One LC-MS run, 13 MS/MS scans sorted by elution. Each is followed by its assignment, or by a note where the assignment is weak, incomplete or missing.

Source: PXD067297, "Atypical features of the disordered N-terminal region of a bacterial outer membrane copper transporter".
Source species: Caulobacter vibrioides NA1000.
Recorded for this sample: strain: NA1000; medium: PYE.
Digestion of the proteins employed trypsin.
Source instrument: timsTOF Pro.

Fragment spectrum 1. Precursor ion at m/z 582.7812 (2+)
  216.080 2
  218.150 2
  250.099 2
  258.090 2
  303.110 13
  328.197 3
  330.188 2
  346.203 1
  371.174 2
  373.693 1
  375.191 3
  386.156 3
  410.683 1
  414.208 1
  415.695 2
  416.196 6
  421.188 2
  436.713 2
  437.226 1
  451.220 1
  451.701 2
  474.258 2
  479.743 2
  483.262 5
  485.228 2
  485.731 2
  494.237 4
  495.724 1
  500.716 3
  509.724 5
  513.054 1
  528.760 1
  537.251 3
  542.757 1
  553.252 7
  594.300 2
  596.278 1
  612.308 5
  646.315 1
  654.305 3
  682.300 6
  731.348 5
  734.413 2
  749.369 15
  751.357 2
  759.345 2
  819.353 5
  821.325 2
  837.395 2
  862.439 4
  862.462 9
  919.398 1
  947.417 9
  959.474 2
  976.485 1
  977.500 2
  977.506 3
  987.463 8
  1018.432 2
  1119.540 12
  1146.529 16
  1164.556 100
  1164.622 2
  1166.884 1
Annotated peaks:
| m/z | ion |
|---|---|
| 218.15 | y_2 |
| 346.20 | y_3 |
| 483.26 | y_4 |
| 612.31 | y_5 |
| 749.37 | y_6 |
| 375.19 | y_6(2+) |
| 862.46 | y_7 |
| 976.49 | y_8 |
| 303.11 | b_2 |
| 416.20 | b_3 |
| 553.25 | b_4 |
| 682.30 | b_5 |
| 819.35 | b_6 |
| 947.42 | b_7 |
| 509.72 | b_8(2+) |
| 328.20 | y_3-18 |
| 594.30 | y_5-18 |
| 731.35 | y_6-18 |
| 959.47 | y_8-17 |
| 479.74 | y_8-18(2+) |
| 500.72 | b_8-18(2+) |
| 654.31 | a_5 |
| 1164.56 | p |
| 494.24 | int NIHE |
Top hit: [Carbamidomethyl]-MNIHEHQAK - fairly confident

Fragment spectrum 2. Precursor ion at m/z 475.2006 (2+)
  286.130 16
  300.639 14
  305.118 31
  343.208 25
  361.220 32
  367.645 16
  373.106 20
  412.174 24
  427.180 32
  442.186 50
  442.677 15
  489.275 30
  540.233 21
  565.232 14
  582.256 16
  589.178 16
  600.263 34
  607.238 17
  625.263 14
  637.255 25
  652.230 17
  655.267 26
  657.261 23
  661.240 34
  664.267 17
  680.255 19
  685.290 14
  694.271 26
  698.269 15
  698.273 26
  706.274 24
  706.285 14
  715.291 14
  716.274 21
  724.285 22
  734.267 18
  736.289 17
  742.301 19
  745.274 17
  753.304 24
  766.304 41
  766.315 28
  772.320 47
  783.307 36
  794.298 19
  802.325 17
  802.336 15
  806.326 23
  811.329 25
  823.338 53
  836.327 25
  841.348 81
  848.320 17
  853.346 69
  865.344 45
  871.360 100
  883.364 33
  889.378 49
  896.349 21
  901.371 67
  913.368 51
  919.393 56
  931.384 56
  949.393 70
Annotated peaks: -
Top hit: none found

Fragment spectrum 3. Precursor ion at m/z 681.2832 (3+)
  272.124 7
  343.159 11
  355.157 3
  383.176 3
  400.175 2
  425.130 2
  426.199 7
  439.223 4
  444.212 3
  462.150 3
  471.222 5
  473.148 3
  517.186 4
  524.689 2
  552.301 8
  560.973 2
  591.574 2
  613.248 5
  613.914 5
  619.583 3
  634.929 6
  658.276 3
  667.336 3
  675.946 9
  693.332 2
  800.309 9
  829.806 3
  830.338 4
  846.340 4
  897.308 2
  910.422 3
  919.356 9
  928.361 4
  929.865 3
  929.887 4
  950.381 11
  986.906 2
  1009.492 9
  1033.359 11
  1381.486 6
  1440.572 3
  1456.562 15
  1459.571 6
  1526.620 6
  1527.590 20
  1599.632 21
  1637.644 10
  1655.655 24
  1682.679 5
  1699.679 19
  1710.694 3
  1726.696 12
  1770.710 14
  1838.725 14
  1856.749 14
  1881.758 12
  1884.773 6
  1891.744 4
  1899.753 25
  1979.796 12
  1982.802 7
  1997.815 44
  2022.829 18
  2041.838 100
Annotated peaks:
| m/z | ion |
|---|---|
| 439.22 | y_3 |
| 552.30 | y_4 |
| 667.34 | y_5 |
| 910.42 | y_8 |
| 1009.49 | y_9 |
| 1456.56 | y_13 |
| 1527.59 | y_14 |
| 1699.68 | y_16 |
| 1770.71 | y_17 |
| 1899.75 | y_18 |
| 950.38 | y_18(2+) |
| 272.12 | b_3 |
| 343.16 | b_4 |
| 444.21 | b_5 |
| 1033.36 | b_11 |
| 517.19 | b_11(2+) |
| 383.18 | y_6-17(2+) |
| 1682.68 | y_16-17 |
| 1881.76 | y_18-18 |
| 426.20 | b_5-18 |
| 2041.84 | p |
Top hit: AAEATAAGAEHVGADDLYEK, carrying an iron(III) ion in place of three protons (+52.911 Da) at an undetermined site - fairly confident

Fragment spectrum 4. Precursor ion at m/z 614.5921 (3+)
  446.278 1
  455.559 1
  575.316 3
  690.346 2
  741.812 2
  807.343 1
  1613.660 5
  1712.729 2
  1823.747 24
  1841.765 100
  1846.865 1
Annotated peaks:
| m/z | ion |
|---|---|
| 446.28 | y_4 |
| 575.32 | y_5 |
| 690.35 | y_6 |
| 741.81 | y_14(2+) |
| 1613.66 | y_15 |
| 807.34 | y_15(2+) |
| 1712.73 | y_16 |
| 1841.77 | p |
Top hit: EVMGATNPENADEGTIR with a calcium ion in place of two protons (+37.947 Da) (unlocalised) - tentative

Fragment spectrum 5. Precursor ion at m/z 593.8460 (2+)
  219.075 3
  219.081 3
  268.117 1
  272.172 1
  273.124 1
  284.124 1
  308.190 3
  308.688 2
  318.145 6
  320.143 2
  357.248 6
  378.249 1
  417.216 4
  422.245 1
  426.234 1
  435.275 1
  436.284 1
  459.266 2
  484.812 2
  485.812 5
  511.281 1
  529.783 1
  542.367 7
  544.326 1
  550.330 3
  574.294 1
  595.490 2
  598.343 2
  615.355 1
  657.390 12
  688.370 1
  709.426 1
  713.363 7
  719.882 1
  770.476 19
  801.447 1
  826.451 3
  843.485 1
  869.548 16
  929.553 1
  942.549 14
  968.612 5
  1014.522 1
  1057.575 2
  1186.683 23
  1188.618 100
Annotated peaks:
| m/z | ion |
|---|---|
| 357.25 | y_3 |
| 542.37 | y_4 |
| 657.39 | y_5 |
| 770.48 | y_6 |
| 869.55 | y_7 |
| 435.28 | y_7(2+) |
| 968.61 | y_8 |
| 484.81 | y_8(2+) |
| 550.33 | y_9(2+) |
| 219.08 | b_2 |
| 318.15 | b_3 |
| 417.22 | b_4 |
| 1186.68 | p |
Top hit: SMVVLDK[Carbamidomethyl]PIK - leaning

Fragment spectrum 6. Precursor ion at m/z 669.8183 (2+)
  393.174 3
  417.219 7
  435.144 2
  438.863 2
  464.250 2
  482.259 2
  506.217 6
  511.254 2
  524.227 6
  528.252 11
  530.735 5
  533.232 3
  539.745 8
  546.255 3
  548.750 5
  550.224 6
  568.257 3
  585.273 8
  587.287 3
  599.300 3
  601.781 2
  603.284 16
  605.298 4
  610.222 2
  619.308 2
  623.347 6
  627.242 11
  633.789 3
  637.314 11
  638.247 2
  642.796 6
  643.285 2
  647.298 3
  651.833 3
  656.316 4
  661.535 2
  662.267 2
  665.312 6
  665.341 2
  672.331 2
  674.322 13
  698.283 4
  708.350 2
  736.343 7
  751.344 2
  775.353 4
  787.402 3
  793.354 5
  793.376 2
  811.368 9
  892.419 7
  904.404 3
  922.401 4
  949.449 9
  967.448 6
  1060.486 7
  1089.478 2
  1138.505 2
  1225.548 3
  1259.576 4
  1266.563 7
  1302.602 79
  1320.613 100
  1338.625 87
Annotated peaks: -
Top hit: none found

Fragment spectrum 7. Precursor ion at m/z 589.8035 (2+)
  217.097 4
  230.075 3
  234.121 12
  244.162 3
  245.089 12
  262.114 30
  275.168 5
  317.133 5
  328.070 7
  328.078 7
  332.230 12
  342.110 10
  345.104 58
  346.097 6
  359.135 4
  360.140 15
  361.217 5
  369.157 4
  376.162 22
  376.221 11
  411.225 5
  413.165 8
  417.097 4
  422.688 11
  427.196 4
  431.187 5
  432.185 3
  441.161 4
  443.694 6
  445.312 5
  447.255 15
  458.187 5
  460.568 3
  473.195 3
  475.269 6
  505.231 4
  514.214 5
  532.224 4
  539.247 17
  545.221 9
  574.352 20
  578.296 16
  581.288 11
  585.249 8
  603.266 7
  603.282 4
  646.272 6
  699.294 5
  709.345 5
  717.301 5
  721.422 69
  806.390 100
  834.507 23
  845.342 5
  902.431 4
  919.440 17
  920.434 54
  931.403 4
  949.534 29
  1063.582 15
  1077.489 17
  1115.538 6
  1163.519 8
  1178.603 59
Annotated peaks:
| m/z | ion |
|---|---|
| 332.23 | y_2 |
| 445.31 | y_3 |
| 574.35 | y_4 |
| 721.42 | y_5 |
| 361.22 | y_5(2+) |
| 834.51 | y_6 |
| 949.53 | y_7 |
| 475.27 | y_7(2+) |
| 1063.58 | y_8 |
| 230.08 | b_2 |
| 345.10 | b_3 |
| 458.19 | b_4 |
| 328.08 | b_3-17 |
| 441.16 | b_4-17 |
| 581.29 | p-17(2+) |
| 1178.60 | p |
| 505.23 | int DLFE |
Top hit: DNDLFELK[Carbamidomethyl]K - leaning

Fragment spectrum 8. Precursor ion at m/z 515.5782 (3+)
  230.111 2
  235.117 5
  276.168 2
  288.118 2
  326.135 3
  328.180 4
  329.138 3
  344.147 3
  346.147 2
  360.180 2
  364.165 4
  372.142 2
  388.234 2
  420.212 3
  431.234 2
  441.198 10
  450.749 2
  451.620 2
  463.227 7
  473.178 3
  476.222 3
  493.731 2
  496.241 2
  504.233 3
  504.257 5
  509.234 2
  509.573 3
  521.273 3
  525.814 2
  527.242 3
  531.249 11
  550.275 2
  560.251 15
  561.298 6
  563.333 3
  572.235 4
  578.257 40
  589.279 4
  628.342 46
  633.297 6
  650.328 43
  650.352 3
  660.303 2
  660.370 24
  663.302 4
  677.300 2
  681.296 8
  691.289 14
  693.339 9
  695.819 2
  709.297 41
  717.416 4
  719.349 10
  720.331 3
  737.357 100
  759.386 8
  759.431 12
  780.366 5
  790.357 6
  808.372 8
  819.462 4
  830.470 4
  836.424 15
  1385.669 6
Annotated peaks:
| m/z | ion |
|---|---|
| 276.17 | y_2 |
| 650.33 | y_6 |
| 737.36 | y_7 |
| 836.42 | y_8 |
| 235.12 | b_2 |
| 364.17 | b_3 |
| 463.23 | b_4 |
| 578.26 | b_5 |
| 709.30 | b_6 |
| 808.37 | b_7 |
| 633.30 | y_6-17 |
| 719.35 | y_7-18 |
| 720.33 | y_7-17 |
| 360.18 | y_7-18(2+) |
| 695.82 | y_13-17(2+) |
| 346.15 | b_3-18 |
| 560.25 | b_5-18 |
| 691.29 | b_6-18 |
| 790.36 | b_7-18 |
| 780.37 | a_7 |
| 509.57 | p-18(3+) |
| 326.14 | int EVD-18 |
| 344.15 | int EVD |
| 441.20 | int PEVD |
| 572.24 | int PEVDM |
Top hit: HPEVDMVSFT[Dehydrated]GSTR - tentative; HPEVDMVSFTGS[Dehydrated]TR - doubtful

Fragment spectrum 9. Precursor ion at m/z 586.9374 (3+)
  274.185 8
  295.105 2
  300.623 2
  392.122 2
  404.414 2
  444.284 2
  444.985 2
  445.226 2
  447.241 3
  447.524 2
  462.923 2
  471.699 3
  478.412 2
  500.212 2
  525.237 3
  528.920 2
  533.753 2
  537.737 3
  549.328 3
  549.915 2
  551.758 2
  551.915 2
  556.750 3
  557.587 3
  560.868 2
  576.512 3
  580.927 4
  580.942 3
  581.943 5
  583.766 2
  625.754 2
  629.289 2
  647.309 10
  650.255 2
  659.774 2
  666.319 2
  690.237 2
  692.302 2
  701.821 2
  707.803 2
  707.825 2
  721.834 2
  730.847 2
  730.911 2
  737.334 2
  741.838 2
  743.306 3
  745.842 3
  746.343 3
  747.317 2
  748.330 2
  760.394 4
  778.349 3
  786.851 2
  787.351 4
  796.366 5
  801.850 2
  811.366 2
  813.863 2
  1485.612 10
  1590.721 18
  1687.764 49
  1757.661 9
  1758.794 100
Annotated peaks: -
Top hit: no peptide assigned

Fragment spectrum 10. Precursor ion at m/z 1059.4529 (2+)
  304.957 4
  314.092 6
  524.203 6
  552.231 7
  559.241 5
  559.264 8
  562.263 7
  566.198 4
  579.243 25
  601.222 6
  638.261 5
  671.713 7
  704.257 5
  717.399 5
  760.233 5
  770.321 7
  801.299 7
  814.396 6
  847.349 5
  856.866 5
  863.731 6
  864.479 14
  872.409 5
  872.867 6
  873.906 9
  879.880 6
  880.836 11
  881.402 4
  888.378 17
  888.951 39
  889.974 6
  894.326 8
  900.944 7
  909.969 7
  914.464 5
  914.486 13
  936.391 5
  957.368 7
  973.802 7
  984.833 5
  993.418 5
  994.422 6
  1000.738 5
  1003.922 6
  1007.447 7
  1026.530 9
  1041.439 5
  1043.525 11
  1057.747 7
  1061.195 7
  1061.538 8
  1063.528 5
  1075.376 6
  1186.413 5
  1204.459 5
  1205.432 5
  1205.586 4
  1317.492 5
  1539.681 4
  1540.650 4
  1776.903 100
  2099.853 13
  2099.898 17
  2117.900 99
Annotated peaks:
| m/z | ion |
|---|---|
| 579.24 | y_6 |
| 1075.38 | y_10 |
| 1317.49 | y_12 |
| 559.26 | b_5 |
| 914.49 | b_8 |
| 1043.53 | b_9 |
| 1539.68 | b_13 |
| 770.32 | b_13(2+) |
| 993.42 | b_17(2+) |
| 1186.41 | y_11-18 |
| 936.39 | y_17-18(2+) |
| 2117.90 | p |
Top hit: EVSKDELLEEDDLPEGYGG + an aluminium ion in place of three protons (+23.958 Da) (site open) - tentative

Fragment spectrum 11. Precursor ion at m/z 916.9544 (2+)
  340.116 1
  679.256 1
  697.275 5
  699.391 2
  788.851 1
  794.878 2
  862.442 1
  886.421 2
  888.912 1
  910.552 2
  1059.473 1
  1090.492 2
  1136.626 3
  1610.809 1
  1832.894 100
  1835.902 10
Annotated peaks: -
Top hit: no confident match

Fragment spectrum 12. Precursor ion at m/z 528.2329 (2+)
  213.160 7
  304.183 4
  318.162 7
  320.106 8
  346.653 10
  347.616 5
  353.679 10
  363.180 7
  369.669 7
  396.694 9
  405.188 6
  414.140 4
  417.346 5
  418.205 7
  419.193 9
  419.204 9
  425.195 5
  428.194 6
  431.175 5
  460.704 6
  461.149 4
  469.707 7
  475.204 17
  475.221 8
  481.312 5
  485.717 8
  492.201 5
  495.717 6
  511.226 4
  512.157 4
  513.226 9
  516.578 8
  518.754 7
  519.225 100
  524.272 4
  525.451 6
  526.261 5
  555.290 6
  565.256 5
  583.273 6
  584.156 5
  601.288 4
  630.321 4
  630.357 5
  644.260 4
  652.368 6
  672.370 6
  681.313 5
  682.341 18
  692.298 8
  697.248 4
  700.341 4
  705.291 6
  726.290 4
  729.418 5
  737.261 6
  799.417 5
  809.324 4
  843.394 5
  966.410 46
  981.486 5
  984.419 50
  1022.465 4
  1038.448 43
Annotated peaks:
| m/z | ion |
|---|---|
| 431.18 | b_4 |
| 601.29 | b_6 |
| 700.34 | b_7 |
| 799.42 | b_8 |
| 966.41 | b_9 |
| 583.27 | b_6-18 |
| 682.34 | b_7-18 |
| 519.23 | p-18(2+) |
Top hit: ESDVLGVVEA with a potassium ion in place of a proton (+37.956 Da); the site is not settled - fairly confident

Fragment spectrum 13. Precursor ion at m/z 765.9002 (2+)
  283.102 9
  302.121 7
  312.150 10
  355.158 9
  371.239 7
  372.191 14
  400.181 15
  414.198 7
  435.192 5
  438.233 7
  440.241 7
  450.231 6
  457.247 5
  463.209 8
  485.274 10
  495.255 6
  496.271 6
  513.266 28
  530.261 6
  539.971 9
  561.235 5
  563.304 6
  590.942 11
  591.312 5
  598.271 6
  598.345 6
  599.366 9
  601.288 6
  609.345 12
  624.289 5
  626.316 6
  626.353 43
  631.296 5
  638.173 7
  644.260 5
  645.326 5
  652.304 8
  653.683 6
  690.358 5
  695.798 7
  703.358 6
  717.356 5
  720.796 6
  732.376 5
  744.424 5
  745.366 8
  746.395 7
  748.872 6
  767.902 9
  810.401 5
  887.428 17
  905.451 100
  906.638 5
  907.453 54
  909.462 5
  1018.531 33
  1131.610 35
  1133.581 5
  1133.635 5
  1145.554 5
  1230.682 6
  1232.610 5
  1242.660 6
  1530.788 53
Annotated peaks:
| m/z | ion |
|---|---|
| 645.33 | y_5 |
| 905.45 | y_7 |
| 1018.53 | y_8 |
| 1131.61 | y_9 |
| 1230.68 | y_10 |
| 400.18 | b_5 |
| 513.27 | b_6 |
| 626.35 | b_7 |
| 1242.66 | b_12 |
| 887.43 | y_7-18 |
| 283.10 | b_4-18 |
| 495.26 | b_6-18 |
| 485.27 | a_6 |
| 1530.79 | p |
Top hit: GN[Deamidated]GAVLLPYNIENR - fairly confident